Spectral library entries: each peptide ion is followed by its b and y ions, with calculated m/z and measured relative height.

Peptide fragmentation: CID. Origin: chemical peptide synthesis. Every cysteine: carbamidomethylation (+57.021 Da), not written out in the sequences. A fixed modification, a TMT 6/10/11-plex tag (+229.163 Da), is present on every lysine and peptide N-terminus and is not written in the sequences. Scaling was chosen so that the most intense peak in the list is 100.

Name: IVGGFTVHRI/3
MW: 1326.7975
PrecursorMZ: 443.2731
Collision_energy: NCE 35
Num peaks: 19
213.1346 9 y3++
262.6688 11 y4++
288.2030 8 y2
313.1927 20 y5++
343.2543 12 b1
386.7269 60 y6++
415.2376 75 y7++
425.2619 100 y3
493.2825 2 y9++
499.3441 6 b3
520.8082 12 b8++
524.3303 35 y4
556.3656 32 b4
598.8587 12 b9++
625.3780 20 y5
703.4340 26 b5
772.4464 1 y6
804.4817 11 b6
903.5501 3 b7

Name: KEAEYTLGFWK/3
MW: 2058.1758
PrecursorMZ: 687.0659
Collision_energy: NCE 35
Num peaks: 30
294.2177 2 b1++
358.7390 11 b2++
376.2757 28 y1
394.2575 7 b3++
458.7788 47 b4++
540.3105 31 b5++
562.3550 61 y2
587.4281 2 b1
590.8344 100 b6++
647.3764 74 b7++
672.3635 6 y9++
675.8871 39 b8++
709.4235 29 y3
716.4707 2 b2
736.8848 3 y10++
749.4213 50 b9++
766.4449 100 y4
787.5078 2 b3
842.4610 12 b10++
879.5290 25 y5
916.5504 8 b4
980.5767 13 y6
1079.6138 5 b5
1143.6400 7 y7
1180.6614 4 b6
1272.6826 2 y8
1293.7455 2 b7
1343.7197 3 y9
1350.7670 4 b8
1497.8353 2 b9

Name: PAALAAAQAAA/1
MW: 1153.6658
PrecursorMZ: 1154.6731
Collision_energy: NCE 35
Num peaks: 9
398.2601 7 b2
469.2972 16 b3
582.3813 28 b4
653.4184 41 b5
724.4555 55 b6
795.4926 57 b7
923.5512 82 b8
994.5883 100 b9
1065.6254 90 b10

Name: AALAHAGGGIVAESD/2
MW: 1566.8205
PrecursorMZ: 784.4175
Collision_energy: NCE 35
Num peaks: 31
301.2073 2 b1
372.2444 3 b2
411.2452 4 b7++
439.7559 6 b8++
468.2667 46 b9++
485.3285 7 b3
520.2249 4 y5
524.8087 69 b10++
556.3656 16 b4
574.3429 87 b11++
598.7990 1 y13++
609.8615 55 b12++
633.3090 4 y6
634.3175 2 y14++
674.3828 100 b13++
690.3304 2 y7
693.4245 23 b5
717.8987 51 b14++
747.3519 4 y8
764.4617 15 b6
804.3734 3 y9
821.4831 6 b7
875.4105 5 y10
878.5046 4 b8
935.5260 5 b9
1012.4694 4 y11
1048.6101 15 b10
1083.5065 2 y12
1147.6785 6 b11
1218.7156 1 b12
1267.6277 1 y14

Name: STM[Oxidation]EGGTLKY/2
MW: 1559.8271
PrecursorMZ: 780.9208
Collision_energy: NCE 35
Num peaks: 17
317.2022 8 b1
418.2499 10 b2
539.3391 28 y2
565.2853 8 b3
652.4232 16 y3
690.3839 100 b9++
694.3279 33 b4
751.3494 13 b5
753.4708 13 y4
808.3708 3 b6
810.4922 10 y5
867.5137 61 y6
909.4185 8 b7
996.5563 18 y7
1022.5026 13 b8
1143.5917 8 y8
1244.6394 10 y9

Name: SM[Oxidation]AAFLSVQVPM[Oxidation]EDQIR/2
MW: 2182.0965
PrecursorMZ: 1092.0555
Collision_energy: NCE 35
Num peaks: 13
416.2616 29 y3
753.3802 14 b5
866.4644 29 b6
904.4193 100 y7
953.4964 14 b7
1003.4877 29 y8
1052.5648 43 b8
1131.5463 29 y9
1180.6234 29 b9
1279.6918 86 b10
1317.6467 29 y11
1430.7308 14 y12
1577.7992 14 y13

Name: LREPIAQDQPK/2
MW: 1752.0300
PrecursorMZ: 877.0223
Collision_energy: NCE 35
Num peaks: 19
376.2757 15 y1
473.3285 15 y2
499.3554 3 b2
576.8323 2 b8++
601.3871 20 y3
628.3979 4 b3
640.8616 2 b9++
689.3880 1 b10++
705.8987 4 y10++
716.4140 2 y4
838.5348 4 b5
844.4726 6 y5
909.5719 2 b6
915.5097 4 y6
1037.6305 4 b7
1125.6465 9 y8
1152.6575 100 b8
1254.6891 3 y9
1280.7161 16 b9

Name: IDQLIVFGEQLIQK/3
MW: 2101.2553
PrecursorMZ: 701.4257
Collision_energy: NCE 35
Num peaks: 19
343.2543 3 b1
376.2757 70 y1
458.2812 6 b2
504.3343 100 y2
522.8162 3 y7++
586.3398 12 b3
596.3504 6 y8++
617.4184 67 y3
645.8846 9 y9++
730.5024 15 y4
812.5079 24 b5
822.9979 6 y12++
858.5610 6 y5
911.5764 39 b6
1044.6251 3 y7
1058.6448 15 b7
1115.6663 3 b8
1244.7089 6 b9
1372.7673 3 b10

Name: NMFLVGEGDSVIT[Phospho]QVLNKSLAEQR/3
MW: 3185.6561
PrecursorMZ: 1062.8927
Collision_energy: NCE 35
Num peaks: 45
303.1775 6 y2
344.2131 8 b1
432.2201 5 y3
475.2536 18 b2
503.2572 8 y4
530.8193 7 y7++
587.8407 9 y8++
616.3413 7 y5
622.3220 31 b3
644.3828 22 y9++
693.9169 16 y10++
703.3734 22 y6
735.4061 45 b4
757.9462 87 y11++
834.4745 71 b5
848.4532 5 y12++
891.4960 15 b6
904.9953 7 y13++
954.5295 7 y14++
998.0455 56 y15++
1020.5386 52 b7
1077.5601 6 b8
1084.0697 8 y17++
1148.5909 3 y18++
1174.6742 15 y8
1177.1017 12 y19++
1192.5870 100 b9
1226.6360 13 y20++
1242.6523 15 b18++
1279.6190 13 b10
1283.1780 6 y21++
1286.1683 2 b19++
1287.7582 16 y9
1342.7103 4 b20++
1356.7122 11 y22++
1378.2289 4 b21++
1378.6874 21 b11
1386.8267 7 y10
1422.2324 6 y23++
1442.7502 22 b22++
1491.7715 10 b12
1506.7795 10 b23++
1514.8853 7 y11
1695.8992 1 y12
1899.9125 2 b15

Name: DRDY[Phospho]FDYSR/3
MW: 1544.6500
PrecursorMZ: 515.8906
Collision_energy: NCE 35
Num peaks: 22
175.1190 7 y1
251.1528 6 b2++
262.1510 4 y2
308.6662 21 b3++
344.1585 2 y5++
345.1971 14 b1
425.2143 67 y3
430.1811 9 b4++
465.6733 1 y6++
501.2982 7 b2
503.7153 15 b5++
523.1868 2 y7++
540.2413 15 y4
561.2288 100 b6++
601.2373 21 y8++
616.3252 1 b3
642.7604 16 b7++
686.2764 12 b8++
687.3097 19 y5
930.3394 5 y6
1045.3662 3 y7
1121.4502 1 b6